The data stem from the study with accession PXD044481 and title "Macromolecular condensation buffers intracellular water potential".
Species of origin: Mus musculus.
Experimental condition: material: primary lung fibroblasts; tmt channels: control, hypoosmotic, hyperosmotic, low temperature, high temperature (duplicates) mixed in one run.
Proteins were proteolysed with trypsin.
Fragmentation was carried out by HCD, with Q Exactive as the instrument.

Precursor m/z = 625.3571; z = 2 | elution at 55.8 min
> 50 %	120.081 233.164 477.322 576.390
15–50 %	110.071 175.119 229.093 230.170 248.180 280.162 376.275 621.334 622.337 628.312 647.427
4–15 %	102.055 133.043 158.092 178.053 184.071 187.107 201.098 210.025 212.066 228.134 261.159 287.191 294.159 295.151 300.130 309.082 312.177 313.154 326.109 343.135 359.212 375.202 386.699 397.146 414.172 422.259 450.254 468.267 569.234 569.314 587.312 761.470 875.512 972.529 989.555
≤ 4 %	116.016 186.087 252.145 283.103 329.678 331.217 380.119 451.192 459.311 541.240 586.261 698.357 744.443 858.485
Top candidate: FINNNAVTK[+229.1629] [0.99]
Mods: a TMT 6/10/11-plex tag on K9; Theoretical neutral mass: 1248.7029 Da; Precursor error: -2.6 ppm; Share of listed intensity explained: 57%; Bonds covered: 7 of 8; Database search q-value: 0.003; Taxon: Mus musculus; Order not fixed by the main ion series: F1-I2
Fragment ions:
- 120.081: immonium F
- 158.092: internal-NA-CO
- 186.087: internal-NA
- 201.098: internal-NN-CO
- 228.134: internal-IN
- 229.093: internal-NN
- 230.170: tag ion
- 233.164: a2
- 261.159: b2
- 300.130: internal-NNA
- 343.135: internal-NNN
- 375.202: b3
- 376.275: y1
- 414.172: internal-NNNA
- 459.311: y2-H2O
- 477.322: y2
- 576.390: y3
- 586.261: b5-NH3
- 647.427: y4
- 744.443: y5-NH3
- 761.470: y5
- 858.485: y6-NH3
- 875.512: y6
- 972.529: y7-NH3
- 989.555: y7